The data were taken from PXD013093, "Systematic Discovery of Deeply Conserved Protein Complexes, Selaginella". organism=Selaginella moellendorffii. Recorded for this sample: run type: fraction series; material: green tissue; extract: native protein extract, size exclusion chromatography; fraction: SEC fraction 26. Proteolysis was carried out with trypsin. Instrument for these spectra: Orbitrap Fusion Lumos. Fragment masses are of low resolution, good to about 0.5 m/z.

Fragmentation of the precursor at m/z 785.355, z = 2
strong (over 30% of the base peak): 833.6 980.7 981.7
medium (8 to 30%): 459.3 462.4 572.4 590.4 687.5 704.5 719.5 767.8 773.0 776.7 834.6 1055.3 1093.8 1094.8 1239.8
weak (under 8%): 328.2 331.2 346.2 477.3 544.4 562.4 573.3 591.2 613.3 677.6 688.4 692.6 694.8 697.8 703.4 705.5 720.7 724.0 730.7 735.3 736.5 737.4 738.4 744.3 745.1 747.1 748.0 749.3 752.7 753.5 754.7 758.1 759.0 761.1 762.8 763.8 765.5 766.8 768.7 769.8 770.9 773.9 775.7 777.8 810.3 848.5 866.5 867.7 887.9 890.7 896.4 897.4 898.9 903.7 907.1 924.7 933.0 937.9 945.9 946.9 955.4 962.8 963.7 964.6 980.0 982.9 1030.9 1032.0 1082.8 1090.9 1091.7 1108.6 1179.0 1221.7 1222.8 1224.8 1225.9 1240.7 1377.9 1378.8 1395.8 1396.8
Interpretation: ESEMIFENQMGVR (confidence 99%)
PTMs: none | Formula: C65H104N18O23S2 | Matched intensity: 61% | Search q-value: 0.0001 | Order taken from the database: E1-E3, N8-Q9, G11-V12
Interpreted peaks: 331.2 (y(3)) | 346.2 (b(3)) | 459.3 (b(4)-18) | 462.4 (y(4)) | 477.3 (b(4)) | 562.4 (a(5)) | 572.4 (b(5)-18 or y(5)-18) | 590.4 (b(5) or y(5)) | 687.5 (y(6)-17) | 688.4 (y(6)-17 iso1) | 704.5 (y(6)) | 705.5 (y(6) iso1) | 719.5 (b(6)-18) | 737.4 (b(6)) | 776.7 (prec-18^2+) | 833.6 (y(7)) | 834.6 (y(7) iso1) | 848.5 (b(7)-18) | 866.5 (b(7)) | 867.7 (b(7) iso1) | 980.7 (y(8)) | 981.7 (y(8) iso1) | 1091.7 (b(9)-17) | 1093.8 (y(9)) | 1094.8 (y(9) iso1) | 1108.6 (b(9)) | 1221.7 (b(10)-18) | 1224.8 (y(10)) | 1225.9 (y(10) iso1) | 1239.8 (b(10)) | 1240.7 (b(10) iso1) | 1378.8 (b(12)-17) | 1395.8 (b(12)) | 1396.8 (b(12) iso1)